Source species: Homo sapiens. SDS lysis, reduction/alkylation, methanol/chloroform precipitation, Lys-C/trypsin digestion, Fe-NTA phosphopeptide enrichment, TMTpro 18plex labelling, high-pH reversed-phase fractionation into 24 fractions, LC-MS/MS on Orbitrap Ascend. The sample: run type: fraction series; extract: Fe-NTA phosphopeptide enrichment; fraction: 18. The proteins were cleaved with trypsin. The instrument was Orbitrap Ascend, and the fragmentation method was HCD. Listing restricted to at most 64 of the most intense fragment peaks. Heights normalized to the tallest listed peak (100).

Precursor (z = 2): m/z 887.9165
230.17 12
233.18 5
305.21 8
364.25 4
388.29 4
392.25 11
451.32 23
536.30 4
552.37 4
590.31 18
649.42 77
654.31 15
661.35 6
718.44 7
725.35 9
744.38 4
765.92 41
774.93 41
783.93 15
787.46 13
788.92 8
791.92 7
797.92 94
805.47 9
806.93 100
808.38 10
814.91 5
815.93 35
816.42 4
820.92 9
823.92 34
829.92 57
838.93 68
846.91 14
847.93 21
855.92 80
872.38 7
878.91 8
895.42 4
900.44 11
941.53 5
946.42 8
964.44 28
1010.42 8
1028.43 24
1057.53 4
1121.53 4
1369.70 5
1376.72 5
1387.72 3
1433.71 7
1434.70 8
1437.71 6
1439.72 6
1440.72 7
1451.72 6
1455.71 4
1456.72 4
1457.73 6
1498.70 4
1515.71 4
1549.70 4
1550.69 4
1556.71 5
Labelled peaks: 305.21 = whole tag, 364.25 = a1, 392.25 = b1, 451.32 = y1, 552.37 = y2, 590.31 = b3-CH4SO, 649.42 = y3, 654.31 = b3, 661.35 = b4-CH4SO, 718.44 = y4-H3PO4, 725.35 = b4, 805.47 = y5-H3PO4, 808.38 = b5-CH4SO, 816.42 = y4, 838.93 = precursor-H3PO4²⁺, 855.92 = precursor-CH4SO²⁺, 872.38 = b5, 878.91 = precursor-H2O²⁺, 895.42 = b6-CH4SO, 1028.43 = b7-H3PO4, 1057.53 = y7-CH4SO, 1121.53 = y7
Call: (tmtpro)-SM(ox)DAM(ox)SS(ph)PTK(tmtpro) - secure
Modifications: a TMTpro tag on the N-terminus, oxidation on M2, oxidation on M5, phosphorylation on S7 and a TMTpro tag on K10
Formula: C57[13C]14H122N13[15N]4O28PS2
Intensity explained: 38%
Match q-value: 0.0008
Protein's organism: Homo sapiens
Neutral mass: 1773.818 Da